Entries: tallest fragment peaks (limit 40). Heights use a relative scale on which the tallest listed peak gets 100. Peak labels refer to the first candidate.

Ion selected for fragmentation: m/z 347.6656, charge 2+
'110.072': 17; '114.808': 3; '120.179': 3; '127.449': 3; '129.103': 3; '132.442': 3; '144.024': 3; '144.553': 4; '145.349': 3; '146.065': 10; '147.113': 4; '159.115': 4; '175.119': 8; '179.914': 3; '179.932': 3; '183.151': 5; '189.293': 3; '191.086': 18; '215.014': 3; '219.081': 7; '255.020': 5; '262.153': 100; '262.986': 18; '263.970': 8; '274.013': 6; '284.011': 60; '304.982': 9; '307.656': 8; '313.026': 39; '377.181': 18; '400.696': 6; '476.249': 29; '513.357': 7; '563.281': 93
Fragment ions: 175.119 y1 +R; 262.153 y2 +S; 377.181 y3 +D; 476.249 y4 +V; 563.281 y5 +S; 219.081 b2 +MS; 191.086 a2
Shortlist:
1. MSVDSR: 0.99
Modifications: none | Mass error: +7.3 ppm | Explained intensity: 53% | Bond coverage: 5 of 5 | Protein: N-acetylaspartate synthetase (NAT8L, Q8N9F0) | Position in protein: 213-218 | Order not shown by the fragments: none

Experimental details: The sample analysed here came from Homo sapiens. Proteins were digested with trypsin. Fragmentation technique: HCD.